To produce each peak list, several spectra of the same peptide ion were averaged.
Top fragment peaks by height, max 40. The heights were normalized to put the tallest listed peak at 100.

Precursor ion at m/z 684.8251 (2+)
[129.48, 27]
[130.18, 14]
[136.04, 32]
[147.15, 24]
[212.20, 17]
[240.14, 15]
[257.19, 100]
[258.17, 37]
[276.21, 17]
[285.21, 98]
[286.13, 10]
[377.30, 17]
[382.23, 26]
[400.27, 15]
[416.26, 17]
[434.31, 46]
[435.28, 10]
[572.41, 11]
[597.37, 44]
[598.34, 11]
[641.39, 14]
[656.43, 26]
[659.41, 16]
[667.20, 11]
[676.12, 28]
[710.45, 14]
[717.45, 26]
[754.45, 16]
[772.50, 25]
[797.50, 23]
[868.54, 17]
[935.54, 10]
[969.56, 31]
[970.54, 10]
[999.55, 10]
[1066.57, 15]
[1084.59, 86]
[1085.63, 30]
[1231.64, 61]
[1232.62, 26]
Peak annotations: y1 147.15, y2 276.21, y3 377.30, y4 434.31, y5 597.37, y6 710.45, y7 797.50, y8 868.54, y9 969.56, y10 1084.59, y11 1231.64, b2 285.21, b3 400.27, b5 572.41, b6 659.41, b7 772.50, b8 935.54, y1-NH3 130.18, y4-H2O 416.26, y10-H2O 1066.57, b3-H2O 382.23, b6-H2O 641.39, b7-H2O 754.45, a2 257.19, prec-H2O^2 676.12, Imm-Y 136.04, y4 M+1 435.28, y5 M+1 598.34, y9 M+1 970.54, y10 M+1 1085.63, y11 M+1 1232.62
Suggested sequence: HFDTASLYGTEK [confident]
Mods: none | Chemical formula: C61H89N15O21 | Theoretical neutral mass: 1367.6357 Da | Explained intensity: 83%

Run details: The sample was prepared from Zea mays. Fragmentation type: HCD. MS2 resolution: low (0.5 m/z tolerance).